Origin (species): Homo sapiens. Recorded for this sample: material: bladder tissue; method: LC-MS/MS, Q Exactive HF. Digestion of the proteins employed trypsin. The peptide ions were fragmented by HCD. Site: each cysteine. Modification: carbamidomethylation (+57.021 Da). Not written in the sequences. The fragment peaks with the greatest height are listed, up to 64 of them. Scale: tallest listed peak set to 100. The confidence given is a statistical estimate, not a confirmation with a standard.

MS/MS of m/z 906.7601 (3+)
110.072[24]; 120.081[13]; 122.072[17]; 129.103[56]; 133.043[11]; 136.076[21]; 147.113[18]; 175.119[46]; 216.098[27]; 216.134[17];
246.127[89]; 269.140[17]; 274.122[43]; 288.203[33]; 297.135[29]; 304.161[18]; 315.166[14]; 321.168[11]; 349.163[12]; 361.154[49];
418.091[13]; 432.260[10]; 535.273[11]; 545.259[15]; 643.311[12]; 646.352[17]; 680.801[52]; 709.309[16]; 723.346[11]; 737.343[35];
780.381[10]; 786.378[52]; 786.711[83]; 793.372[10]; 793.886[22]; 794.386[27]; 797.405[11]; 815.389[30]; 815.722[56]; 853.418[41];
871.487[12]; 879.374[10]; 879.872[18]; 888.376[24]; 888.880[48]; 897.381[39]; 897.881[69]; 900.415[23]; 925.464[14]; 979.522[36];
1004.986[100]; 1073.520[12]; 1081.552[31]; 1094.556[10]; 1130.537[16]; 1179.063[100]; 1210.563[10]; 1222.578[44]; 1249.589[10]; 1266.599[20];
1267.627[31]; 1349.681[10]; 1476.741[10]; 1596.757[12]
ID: CLSPGGHPTYRPAYLLENEEEER as its M+1 isotope - 0.90
Mods: only the fixed ones
Chemical formula: C117H177N33O40S
Theoretical neutral mass: 2716.2551 Da
Backbone bonds with an ion: 7 of 22
Fragment matches:
110.07 Imm-H
133.04 a1
136.08 Imm-Y
175.12 y1
246.13 a2
274.12 b2
304.16 y2
349.16 PGGH internal
361.15 b3
709.31 b7
737.34 y12-H2O(2+)
786.38 y20(3+)
786.71 y20(3+) 13C
815.39 y21(3+)
815.72 y21(3+) 13C
900.42 prec-H2O(3+)
1004.99 y16(2+)
1073.52 y17(2+)
1130.54 y19(2+)
1179.06 y20(2+)
1222.58 y21(2+)